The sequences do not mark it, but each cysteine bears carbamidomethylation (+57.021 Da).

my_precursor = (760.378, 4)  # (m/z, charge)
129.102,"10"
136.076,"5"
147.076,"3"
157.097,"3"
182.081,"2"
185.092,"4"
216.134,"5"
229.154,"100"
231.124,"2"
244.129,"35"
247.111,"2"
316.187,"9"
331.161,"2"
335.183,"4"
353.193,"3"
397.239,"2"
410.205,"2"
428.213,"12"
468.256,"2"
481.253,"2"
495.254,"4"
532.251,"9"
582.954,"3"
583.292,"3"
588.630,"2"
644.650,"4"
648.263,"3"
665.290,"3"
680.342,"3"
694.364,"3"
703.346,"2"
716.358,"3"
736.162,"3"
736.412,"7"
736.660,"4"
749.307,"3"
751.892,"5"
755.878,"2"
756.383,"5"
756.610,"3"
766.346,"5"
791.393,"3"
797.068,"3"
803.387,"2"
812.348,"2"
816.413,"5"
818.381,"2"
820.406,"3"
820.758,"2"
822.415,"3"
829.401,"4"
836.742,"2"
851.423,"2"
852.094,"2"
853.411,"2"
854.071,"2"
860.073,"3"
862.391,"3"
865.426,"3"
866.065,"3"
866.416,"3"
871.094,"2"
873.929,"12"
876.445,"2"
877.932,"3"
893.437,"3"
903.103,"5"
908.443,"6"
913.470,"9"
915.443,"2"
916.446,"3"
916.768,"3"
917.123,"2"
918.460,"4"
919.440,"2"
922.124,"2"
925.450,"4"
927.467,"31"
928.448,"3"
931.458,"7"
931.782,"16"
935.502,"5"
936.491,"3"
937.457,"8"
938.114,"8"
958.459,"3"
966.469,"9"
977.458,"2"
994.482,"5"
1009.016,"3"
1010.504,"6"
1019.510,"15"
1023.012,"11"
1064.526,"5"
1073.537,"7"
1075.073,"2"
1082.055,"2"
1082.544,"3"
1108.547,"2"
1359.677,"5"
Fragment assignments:
ion	m/z
y2	229.154
KD internal	244.129
b15++	873.929
b18++	1023.012
y3	316.187
b17++	966.469
b25+++	937.457
b19++	1073.537
b24+++	908.443
b14++	816.413
Y immonium	136.076
b2	216.134
b13++	751.892
b8	935.502
b19-H2O++	1064.526
y9	994.482
b17+++	644.650
SP internal	185.092
b3-H2O	335.183
y8	893.437
b15-NH3++	865.426
b6	694.364
b15+++ M+1	583.292
b3	353.193
b21+++	797.068
SP-CO internal	157.097
b15+++	582.954
b7	822.415
b8++	468.256
y9-NH3	977.458
b4	481.253
y23+++	853.411
p-H2O++++	755.878
b22+++	851.423
Plausible peptides:
#1 SKHQNVQLPREGQEDQGLTKDYGNSPL, 99%
Calculated monoisotopic mass: 3037.4853 Da | Intensity explained: 50% | Backbone bonds with an ion: 16 of 26 | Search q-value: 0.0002 | Protein's organism: Homo sapiens | Precursor neutral mass: 3037.483 Da

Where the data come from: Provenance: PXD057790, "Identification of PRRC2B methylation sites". Sample source (organism): Homo sapiens. Sample conditions: strain: HEK 293T; extract: chymotrypsin digest. The peptides result from digestion with chymotrypsin. Data were collected with HCD fragmentation on Q Exactive.